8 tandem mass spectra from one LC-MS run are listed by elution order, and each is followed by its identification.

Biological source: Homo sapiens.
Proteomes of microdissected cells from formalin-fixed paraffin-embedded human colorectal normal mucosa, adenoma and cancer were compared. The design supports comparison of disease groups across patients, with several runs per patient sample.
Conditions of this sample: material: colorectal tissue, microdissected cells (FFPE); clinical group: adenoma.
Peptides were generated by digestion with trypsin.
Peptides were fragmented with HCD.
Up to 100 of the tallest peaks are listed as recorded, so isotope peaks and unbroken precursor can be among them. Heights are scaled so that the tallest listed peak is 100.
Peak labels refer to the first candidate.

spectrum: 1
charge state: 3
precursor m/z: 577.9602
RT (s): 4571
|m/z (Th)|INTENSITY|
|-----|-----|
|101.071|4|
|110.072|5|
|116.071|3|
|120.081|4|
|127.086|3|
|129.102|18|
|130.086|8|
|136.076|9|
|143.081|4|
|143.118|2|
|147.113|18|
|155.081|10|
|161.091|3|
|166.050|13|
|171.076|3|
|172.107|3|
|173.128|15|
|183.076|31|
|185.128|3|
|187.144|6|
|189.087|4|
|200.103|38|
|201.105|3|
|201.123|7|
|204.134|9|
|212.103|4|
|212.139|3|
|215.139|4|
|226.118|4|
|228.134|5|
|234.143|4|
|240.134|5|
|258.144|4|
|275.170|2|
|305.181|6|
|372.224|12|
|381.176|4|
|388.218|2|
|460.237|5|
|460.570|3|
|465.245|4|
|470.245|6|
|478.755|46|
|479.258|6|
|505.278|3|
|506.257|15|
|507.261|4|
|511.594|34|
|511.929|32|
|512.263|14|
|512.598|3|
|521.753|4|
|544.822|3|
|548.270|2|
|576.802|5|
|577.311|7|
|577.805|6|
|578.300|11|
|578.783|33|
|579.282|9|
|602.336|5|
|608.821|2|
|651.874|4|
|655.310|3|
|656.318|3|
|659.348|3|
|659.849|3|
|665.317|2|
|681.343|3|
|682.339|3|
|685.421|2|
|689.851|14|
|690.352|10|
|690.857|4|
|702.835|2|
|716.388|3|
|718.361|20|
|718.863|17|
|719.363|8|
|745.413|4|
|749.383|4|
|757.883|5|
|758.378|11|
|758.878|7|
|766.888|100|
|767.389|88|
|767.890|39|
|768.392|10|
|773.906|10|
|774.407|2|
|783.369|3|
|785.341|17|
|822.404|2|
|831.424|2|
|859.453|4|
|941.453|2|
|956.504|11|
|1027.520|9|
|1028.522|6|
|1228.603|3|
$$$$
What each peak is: 147.11 y1, 204.13 y2, 305.18 y3, 506.26 y5, 689.85 y12^2+, 718.36 y13^2+, 766.89 y14^2+, 511.59 y14^3+, 200.10 b2, 129.10 y1-H2O, 130.09 y1-NH3, 681.34 y12-NH3^2+, 757.88 y14-H2O^2+, 758.38 y14-NH3^2+, 822.40 y15-NH3^2+, 183.08 b2-NH3, 172.11 a2, 127.09 internal PG-CO, 155.08 internal PG, 226.12 internal QP, 381.18 internal PGPE, 101.07 immonium Q, 136.08 immonium Y, 201.11 b2 iso1, 507.26 y5 iso1, 511.93 y14^3+ iso1, 512.26 y14^3+ iso2, 512.60 y14^3+ iso3, 690.35 y12^2+ iso1, 690.86 y12^2+ iso2, 718.86 y13^2+ iso1, 719.36 y13^2+ iso2, 758.88 y14-NH3^2+ iso1, 767.39 y14^2+ iso1, 767.89 y14^2+ iso2, 768.39 y14^2+ iso3
Proposed peptides:
1) AQPGPEVRIYDSNTGK	0.99
Protein: RNA polymerase II subunit A C-terminal domain phosphatase (CTDP1, Q9Y5B0)

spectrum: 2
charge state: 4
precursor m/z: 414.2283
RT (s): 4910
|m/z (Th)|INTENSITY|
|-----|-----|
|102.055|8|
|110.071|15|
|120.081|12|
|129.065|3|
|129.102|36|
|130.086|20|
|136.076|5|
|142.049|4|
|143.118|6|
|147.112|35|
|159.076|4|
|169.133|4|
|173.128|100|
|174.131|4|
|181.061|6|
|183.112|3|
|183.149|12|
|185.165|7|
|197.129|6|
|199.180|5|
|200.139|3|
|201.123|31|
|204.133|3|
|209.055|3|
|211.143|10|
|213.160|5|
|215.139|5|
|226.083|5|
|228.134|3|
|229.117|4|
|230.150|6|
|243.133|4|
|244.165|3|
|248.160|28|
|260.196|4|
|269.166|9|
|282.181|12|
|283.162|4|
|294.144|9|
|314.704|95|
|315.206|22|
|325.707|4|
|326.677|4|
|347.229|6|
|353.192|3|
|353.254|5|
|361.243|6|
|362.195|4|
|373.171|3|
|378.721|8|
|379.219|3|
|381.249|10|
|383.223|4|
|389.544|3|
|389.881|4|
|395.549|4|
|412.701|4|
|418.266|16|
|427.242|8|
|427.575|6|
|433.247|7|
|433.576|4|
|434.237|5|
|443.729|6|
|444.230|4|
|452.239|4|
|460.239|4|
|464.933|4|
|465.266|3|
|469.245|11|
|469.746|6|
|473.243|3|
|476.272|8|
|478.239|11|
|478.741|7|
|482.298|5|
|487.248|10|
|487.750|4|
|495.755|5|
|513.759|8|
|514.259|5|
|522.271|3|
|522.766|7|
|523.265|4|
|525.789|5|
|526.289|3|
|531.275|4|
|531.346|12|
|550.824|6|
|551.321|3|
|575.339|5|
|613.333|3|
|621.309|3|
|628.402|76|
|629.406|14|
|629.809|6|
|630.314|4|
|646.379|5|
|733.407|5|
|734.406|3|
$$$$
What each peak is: 147.11 y1, 248.16 y2, 361.24 y3, 476.27 y4, 575.34 y5, 646.38 y6, 733.41 y7, 395.55 y11^3+, 433.25 y12^3+, 129.10 y1-H2O, 130.09 y1-NH3, 230.15 y2-H2O, 226.08 b2-H2O, 452.24 b8-H2O^2+, 495.76 b9-H2O^2+, 531.28 b10-H2O^2+, 102.06 a1, 110.07 immonium H, 734.41 y7 iso1
Proposed peptides:
1) ENILRASHSAVDITK	0.99
Protein: Gephyrin (GPHN, Q9NQX3)

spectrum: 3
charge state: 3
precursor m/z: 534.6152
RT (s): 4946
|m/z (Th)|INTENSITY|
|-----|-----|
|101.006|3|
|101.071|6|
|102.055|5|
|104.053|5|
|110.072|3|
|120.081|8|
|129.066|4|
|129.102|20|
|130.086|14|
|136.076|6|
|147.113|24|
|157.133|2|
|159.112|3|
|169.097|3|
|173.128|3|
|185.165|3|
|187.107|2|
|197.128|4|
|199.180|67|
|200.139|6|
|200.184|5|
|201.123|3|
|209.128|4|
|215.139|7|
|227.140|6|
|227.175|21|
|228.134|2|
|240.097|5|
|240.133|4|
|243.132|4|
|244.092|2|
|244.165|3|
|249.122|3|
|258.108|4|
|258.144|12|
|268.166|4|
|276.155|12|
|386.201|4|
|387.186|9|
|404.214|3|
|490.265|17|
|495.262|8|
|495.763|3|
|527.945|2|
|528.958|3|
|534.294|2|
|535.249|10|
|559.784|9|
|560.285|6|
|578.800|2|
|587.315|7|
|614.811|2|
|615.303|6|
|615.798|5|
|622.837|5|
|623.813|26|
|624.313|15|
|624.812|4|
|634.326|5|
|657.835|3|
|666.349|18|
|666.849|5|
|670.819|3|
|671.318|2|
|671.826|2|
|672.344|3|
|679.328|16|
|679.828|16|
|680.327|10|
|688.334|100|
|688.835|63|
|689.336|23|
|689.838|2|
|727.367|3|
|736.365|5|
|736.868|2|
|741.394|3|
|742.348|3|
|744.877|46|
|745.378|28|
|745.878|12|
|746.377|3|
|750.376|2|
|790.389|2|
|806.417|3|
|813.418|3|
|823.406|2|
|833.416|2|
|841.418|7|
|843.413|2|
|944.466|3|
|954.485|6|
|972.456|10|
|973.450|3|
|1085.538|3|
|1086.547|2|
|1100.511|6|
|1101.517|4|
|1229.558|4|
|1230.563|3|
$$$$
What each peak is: 147.11 y1, 276.16 y2, 404.21 y3, 634.33 y5, 833.42 y7, 495.26 y8^2+, 559.78 y9^2+, 623.81 y10^2+, 688.33 y11^2+, 744.88 y12^2+, 227.18 b2, 129.10 y1-H2O, 130.09 y1-NH3, 258.14 y2-H2O, 386.20 y3-H2O, 387.19 y3-NH3, 614.81 y10-H2O^2+, 615.30 y10-NH3^2+, 679.33 y11-H2O^2+, 736.37 y12-NH3^2+, 199.18 a2, 200.14 internal QV-CO, 215.14 internal LE-CO, 228.13 internal QV, 240.10 internal EQ-H2O, 243.13 internal LE, 258.11 internal EQ, 101.07 immonium Q, 102.06 immonium E, 104.05 immonium M, 200.18 a2 iso1, 495.76 y8^2+ iso1, 560.29 y9^2+ iso1, 624.31 y10^2+ iso1, 624.81 y10^2+ iso2, 679.83 y11-H2O^2+ iso1, 680.33 y11-H2O^2+ iso2, 688.84 y11^2+ iso1, 689.34 y11^2+ iso2, 689.84 y11^2+ iso3, 736.87 y12-NH3^2+ iso1, 745.38 y12^2+ iso1, 745.88 y12^2+ iso2, 746.38 y12^2+ iso3
Proposed peptides:
1) LLEQERAQVMQEK	0.99
Protein: Coiled-coil domain-containing protein 127 (CCDC127, Q96BQ5)

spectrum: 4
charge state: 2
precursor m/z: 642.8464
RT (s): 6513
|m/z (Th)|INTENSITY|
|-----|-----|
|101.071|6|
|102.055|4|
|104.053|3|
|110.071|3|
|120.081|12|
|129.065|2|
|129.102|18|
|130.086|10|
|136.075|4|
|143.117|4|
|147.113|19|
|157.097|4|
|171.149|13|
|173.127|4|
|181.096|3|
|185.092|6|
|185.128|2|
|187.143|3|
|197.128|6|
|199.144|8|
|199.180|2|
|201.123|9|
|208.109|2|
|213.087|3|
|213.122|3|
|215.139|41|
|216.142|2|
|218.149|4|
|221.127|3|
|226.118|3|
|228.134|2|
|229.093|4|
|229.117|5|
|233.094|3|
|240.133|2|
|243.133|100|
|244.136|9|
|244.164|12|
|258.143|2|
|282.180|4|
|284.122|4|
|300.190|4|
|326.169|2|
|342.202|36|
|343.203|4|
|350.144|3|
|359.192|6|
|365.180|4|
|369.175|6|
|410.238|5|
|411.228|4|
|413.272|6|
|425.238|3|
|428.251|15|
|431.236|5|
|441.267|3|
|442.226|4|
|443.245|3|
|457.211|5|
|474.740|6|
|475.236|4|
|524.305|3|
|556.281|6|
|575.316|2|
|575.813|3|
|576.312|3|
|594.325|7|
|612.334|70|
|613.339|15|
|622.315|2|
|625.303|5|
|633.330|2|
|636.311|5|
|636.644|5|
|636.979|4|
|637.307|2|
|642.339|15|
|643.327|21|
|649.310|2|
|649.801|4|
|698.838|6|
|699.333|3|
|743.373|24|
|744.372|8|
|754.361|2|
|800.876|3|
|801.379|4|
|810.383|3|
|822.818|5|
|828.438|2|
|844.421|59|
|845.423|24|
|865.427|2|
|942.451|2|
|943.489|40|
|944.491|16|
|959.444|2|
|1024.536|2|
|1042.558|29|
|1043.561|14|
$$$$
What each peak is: 147.11 y1, 244.16 y2, 428.25 y4, 612.33 y6, 743.37 y7, 844.42 y8, 943.49 y9, 1042.56 y10, 243.13 b2, 342.20 b3, 441.27 b4, 129.10 y1-H2O, 130.09 y1-NH3, 410.24 y4-H2O, 594.33 y6-H2O, 524.31 b5-H2O, 215.14 a2, 413.27 a4, 157.10 internal PS-CO, 171.15 internal VV-CO, 173.13 internal VT-CO, 185.09 internal PS, 199.14 internal VV, 201.12 internal VT, 229.12 internal EV, 233.09 internal TM, 282.18 internal VVT-H2O, 300.19 internal VVT, 369.18 internal PSPS, 102.06 immonium E, 104.05 immonium M, 216.14 a2 iso1, 244.14 b2 iso1, 343.20 b3 iso1, 613.34 y6 iso1, 744.37 y7 iso1, 845.42 y8 iso1, 944.49 y9 iso1, 1043.56 y10 iso1
Proposed peptides:
1) LEVVTMPSPSPK	0.99
Protein: Methionyl-tRNA formyltransferase, mitochondrial (MTFMT, Q96DP5)

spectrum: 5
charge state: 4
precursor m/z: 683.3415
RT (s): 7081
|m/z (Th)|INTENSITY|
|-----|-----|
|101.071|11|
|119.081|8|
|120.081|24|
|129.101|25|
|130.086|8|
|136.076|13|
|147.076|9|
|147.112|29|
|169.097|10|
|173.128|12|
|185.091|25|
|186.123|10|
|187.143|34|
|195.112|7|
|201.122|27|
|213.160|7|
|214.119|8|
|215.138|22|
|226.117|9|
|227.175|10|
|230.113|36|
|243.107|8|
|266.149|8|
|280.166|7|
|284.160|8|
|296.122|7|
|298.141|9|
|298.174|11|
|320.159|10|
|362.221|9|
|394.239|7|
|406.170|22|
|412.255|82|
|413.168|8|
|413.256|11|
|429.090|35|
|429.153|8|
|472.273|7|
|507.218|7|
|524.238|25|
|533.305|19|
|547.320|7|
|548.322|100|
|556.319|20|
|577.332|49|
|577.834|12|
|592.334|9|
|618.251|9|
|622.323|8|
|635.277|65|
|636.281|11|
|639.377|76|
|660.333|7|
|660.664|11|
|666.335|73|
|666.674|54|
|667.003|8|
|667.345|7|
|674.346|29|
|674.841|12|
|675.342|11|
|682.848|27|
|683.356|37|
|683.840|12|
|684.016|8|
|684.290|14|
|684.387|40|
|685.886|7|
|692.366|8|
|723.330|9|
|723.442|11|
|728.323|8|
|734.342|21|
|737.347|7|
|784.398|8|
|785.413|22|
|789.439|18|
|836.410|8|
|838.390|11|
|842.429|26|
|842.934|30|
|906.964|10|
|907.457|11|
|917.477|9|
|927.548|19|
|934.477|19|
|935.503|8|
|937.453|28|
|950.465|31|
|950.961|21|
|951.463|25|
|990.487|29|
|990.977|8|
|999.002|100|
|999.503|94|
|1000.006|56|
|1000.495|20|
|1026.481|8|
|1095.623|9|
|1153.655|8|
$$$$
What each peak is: 147.11 y1, 412.26 y4, 723.44 y7, 362.22 y7^2+, 842.43 y15^2+, 906.96 y16^2+, 950.47 y17^2+, 999.00 y18^2+, 666.34 y18^3+, 230.11 b2, 507.22 b4, 635.28 b5, 734.34 b6, 129.10 y1-H2O, 130.09 y1-NH3, 201.12 y2-NH3, 298.17 y3-NH3, 990.49 y18-NH3^2+, 618.25 b5-NH3, 266.15 internal PPA, 284.16 internal VPS, 406.17 internal QYN, 577.33 internal PTLPPA, 101.07 immonium Q, 120.08 immonium F, 136.08 immonium Y, 413.26 y4 iso1, 636.28 b5 iso1, 666.67 y18^3+ iso1, 667.00 y18^3+ iso2, 842.93 y15^2+ iso1, 907.46 y16^2+ iso1, 950.96 y17^2+ iso1, 951.46 y17^2+ iso2, 999.50 y18^2+ iso1, 1000.01 y18^2+ iso2
Proposed peptides:
1) TQYNQVPSEDFERTPQSPTLPPAK	0.99
Protein: Coxsackievirus and adenovirus receptor (CXADR, P78310)

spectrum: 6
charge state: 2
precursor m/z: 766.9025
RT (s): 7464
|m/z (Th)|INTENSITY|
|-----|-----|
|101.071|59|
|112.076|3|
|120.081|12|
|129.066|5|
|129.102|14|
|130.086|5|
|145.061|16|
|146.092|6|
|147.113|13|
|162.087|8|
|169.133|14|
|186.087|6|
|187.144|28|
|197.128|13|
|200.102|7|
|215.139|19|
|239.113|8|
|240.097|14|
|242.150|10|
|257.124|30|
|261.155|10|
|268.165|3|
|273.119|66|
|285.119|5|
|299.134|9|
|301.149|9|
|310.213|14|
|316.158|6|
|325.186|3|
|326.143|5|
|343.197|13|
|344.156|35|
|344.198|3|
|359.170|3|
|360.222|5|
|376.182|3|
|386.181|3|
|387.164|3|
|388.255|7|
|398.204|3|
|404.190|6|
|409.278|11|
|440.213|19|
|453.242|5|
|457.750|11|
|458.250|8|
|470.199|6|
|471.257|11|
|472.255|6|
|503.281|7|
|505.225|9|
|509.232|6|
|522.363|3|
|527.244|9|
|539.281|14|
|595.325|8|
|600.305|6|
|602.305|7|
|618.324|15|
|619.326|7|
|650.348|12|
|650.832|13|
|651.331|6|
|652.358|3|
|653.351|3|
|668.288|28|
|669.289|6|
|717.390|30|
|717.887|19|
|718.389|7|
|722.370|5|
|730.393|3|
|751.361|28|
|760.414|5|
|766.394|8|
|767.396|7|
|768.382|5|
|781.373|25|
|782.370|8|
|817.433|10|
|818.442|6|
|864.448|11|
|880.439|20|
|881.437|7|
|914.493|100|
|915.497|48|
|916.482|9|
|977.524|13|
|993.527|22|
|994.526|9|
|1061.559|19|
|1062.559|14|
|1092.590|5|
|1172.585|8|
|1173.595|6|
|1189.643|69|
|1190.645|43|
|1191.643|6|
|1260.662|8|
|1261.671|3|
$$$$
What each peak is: 147.11 y1, 388.26 y3, 503.28 y4, 760.41 y7, 817.43 y8, 914.49 y9, 457.75 y9^2+, 1061.56 y10, 215.14 b2, 343.20 b3, 471.26 b4, 618.32 b5, 129.10 y1-H2O, 130.09 y1-NH3, 1172.59 y11-NH3, 650.83 y12-NH3^2+, 197.13 b2-H2O, 325.19 b3-H2O, 453.24 b4-H2O, 600.31 b5-H2O, 187.14 a2, 299.13 internal PGGS, 359.17 internal FPGG, 404.19 internal QQF, 527.24 internal PGGSID, 101.07 immonium Q, 120.08 immonium F, 344.20 b3 iso1, 458.25 y9^2+ iso1, 619.33 b5 iso1, 651.33 y12-NH3^2+ iso1, 818.44 y8 iso1, 915.50 y9 iso1, 1062.56 y10 iso1, 1173.60 y11-NH3 iso1
Proposed peptides:
1) TLQQFPGGSIDLQK with an M+1 precursor	0.90
Protein: Ethylmalonyl-CoA decarboxylase (ECHDC1, Q9NTX5)

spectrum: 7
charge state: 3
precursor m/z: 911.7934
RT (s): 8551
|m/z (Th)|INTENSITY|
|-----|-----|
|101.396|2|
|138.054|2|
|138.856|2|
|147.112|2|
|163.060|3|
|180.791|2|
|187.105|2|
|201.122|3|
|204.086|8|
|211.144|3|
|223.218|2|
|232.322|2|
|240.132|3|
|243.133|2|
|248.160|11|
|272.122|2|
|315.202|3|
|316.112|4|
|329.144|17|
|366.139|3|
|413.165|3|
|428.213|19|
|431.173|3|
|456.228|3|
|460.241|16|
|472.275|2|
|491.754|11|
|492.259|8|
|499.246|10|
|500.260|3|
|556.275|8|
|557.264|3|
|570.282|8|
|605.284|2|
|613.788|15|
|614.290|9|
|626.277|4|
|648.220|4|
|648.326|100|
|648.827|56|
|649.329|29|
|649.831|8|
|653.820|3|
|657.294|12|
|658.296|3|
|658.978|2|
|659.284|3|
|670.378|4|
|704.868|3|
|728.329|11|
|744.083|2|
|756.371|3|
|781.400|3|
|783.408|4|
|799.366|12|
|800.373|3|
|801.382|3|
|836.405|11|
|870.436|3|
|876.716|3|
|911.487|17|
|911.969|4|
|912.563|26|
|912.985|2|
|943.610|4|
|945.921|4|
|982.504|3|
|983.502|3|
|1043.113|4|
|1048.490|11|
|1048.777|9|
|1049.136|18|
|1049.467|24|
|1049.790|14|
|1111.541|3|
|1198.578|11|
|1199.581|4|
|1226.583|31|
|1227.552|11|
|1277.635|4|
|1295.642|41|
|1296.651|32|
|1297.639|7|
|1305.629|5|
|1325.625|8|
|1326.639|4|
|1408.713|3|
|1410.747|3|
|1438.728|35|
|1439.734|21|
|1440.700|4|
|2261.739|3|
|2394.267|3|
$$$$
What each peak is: 147.11 y1, 248.16 y2, 460.24 y4, 670.38 y6, 1198.58 y11, 1295.64 y12, 648.33 y12^2+, 1408.71 y13, 704.87 y13^2+, 272.12 b3, 329.14 b4, 428.21 b5, 499.25 b6, 570.28 b7, 783.41 b9, 456.23 b10^2+, 982.50 b11, 491.75 b11^2+, 1111.54 b12, 556.28 b12^2+, 1226.58 b13, 613.79 b13^2+, 1325.63 b14, 1438.73 b15, 781.40 y7-NH3, 1277.64 y12-H2O, 605.28 b13-NH3^2+, 1297.64 a14, 211.14 internal LP, 316.11 internal AED, 626.28 internal PPTSDQ, 492.26 b11^2+ iso1, 614.29 b13^2+ iso1, 648.83 y12^2+ iso1, 649.33 y12^2+ iso2, 649.83 y12^2+ iso3, 983.50 b11 iso1, 1199.58 y11 iso1, 1296.65 y12 iso1, 1326.64 b14 iso1, 1439.73 b15 iso1
Proposed peptides:
1) [+42.0106]-ASAGVAAGRQAEDVLPPTSDQPLPDTK	0.99
Protein: Mediator of RNA polymerase II transcription subunit 9 (MED9, Q9NWA0)

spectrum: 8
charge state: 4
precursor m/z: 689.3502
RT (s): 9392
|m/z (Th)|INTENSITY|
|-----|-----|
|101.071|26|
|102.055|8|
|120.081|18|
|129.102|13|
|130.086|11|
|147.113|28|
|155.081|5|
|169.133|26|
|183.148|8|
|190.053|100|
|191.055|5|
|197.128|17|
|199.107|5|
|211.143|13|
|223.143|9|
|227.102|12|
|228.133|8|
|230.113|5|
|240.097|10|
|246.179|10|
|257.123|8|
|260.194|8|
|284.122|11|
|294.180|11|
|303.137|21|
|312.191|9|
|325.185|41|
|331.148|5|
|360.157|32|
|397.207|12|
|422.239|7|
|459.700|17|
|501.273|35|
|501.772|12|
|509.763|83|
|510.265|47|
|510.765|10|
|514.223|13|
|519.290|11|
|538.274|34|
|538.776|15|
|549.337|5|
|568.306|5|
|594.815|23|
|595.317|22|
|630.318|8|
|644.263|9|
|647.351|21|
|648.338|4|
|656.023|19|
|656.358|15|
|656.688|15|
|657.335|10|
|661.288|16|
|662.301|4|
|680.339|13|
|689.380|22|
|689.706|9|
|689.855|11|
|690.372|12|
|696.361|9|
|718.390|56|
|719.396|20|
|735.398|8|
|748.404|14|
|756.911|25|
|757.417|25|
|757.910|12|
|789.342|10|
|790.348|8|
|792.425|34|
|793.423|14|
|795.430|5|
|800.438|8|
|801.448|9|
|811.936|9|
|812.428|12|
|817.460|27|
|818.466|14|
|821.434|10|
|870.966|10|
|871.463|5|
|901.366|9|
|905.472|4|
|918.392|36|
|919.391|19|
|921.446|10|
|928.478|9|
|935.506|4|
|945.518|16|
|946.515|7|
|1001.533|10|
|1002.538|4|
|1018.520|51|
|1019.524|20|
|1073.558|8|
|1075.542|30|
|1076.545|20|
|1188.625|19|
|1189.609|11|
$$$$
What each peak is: 147.11 y1, 260.19 y2, 519.29 y4, 647.35 y5, 718.39 y6, 817.46 y7, 945.52 y8, 1073.56 y9, 756.91 y13^2+, 514.22 b5, 661.29 b6, 789.34 b7, 918.39 b8, 129.10 y1-H2O, 130.09 y1-NH3, 630.32 y5-NH3, 800.44 y7-NH3, 928.48 y8-NH3, 748.40 y13-NH3^2+, 811.94 y14-H2O^2+, 812.43 y14-NH3^2+, 644.26 b6-NH3, 901.37 b8-NH3, 294.18 internal PLT-H2O, 312.19 internal PLT, 325.19 internal PVQ, 422.24 internal PVQP, 568.31 internal PLTQQ, 696.36 internal PLTQQQ, 101.07 immonium Q, 102.06 immonium E, 120.08 immonium F, 719.40 y6 iso1, 757.42 y13^2+ iso1, 790.35 b7 iso1, 818.47 y7 iso1, 919.39 b8 iso1, 946.52 y8 iso1
Proposed peptides:
1) NPSTNFQEPVQPLTQQQVAQMQLK	0.99
Protein: Spermidine synthase (SRM, P19623)